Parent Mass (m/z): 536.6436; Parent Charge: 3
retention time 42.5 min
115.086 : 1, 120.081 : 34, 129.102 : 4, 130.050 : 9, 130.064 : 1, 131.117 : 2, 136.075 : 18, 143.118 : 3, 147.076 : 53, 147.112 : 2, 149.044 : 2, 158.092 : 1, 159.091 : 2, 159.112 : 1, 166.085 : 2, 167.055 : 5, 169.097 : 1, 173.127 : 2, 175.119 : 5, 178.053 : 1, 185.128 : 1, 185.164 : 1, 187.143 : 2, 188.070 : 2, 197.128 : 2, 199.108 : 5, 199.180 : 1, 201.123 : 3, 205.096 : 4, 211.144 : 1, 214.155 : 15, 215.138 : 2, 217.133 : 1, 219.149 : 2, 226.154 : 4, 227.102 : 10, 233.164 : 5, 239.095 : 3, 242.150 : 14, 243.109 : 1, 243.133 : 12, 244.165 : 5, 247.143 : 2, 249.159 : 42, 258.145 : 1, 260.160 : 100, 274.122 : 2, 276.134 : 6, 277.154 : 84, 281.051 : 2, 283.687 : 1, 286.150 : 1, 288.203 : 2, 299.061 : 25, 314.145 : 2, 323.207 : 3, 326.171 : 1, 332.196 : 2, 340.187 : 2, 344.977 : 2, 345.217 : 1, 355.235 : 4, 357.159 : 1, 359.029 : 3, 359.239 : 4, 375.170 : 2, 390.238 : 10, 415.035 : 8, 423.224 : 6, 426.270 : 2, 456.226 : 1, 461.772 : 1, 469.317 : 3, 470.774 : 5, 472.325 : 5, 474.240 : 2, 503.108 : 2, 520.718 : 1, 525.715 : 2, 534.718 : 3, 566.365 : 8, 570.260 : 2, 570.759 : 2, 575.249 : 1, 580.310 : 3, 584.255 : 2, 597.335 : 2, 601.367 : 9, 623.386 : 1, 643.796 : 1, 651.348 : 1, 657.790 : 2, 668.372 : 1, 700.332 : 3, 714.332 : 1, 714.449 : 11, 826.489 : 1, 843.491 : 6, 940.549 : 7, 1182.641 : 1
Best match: [Carbamidomethyl]-ALIAGGGAPEIELALR
Conf.: very low
Neutral mass: 1606.909 Da
Annotated peaks:
* 158.09 = y1-NH3
* 175.12 = y1
* 214.16 = a2
* 242.15 = b2
* 288.20 = y2
* 355.24 = b3
* 359.24 = y3
* 426.27 = b4
* 461.77 = y8-H2O 2+
* 470.77 = y8 2+
* 472.33 = y4
* 597.34 = b7
* 601.37 = y5
* 668.37 = b8
* 714.45 = y6
* 843.49 = y7
* 940.55 = y8
* 1182.64 = y12

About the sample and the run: In terms of species, the sample is from Homo sapiens. Anti-FLAG M2 agarose pull-down of FLAG-CAD from HepG2 cells, washed in ammonium bicarbonate, on-bead DTT/IAA reduction-alkylation and trypsin digestion, C18 cleanup; LC-MS/MS on Q Exactive. The sample: strain: HepG2; material: cell lysate; genotype: stable expression of FLAG-tagged CAD; treatment: pull-down with bait FLAG-CAD; extract: anti-FLAG M2 affinity purification, on-bead tryptic digest. Protein cleavage by trypsin. For these measurements the instrument was Q Exactive and fragmentation was done by HCD.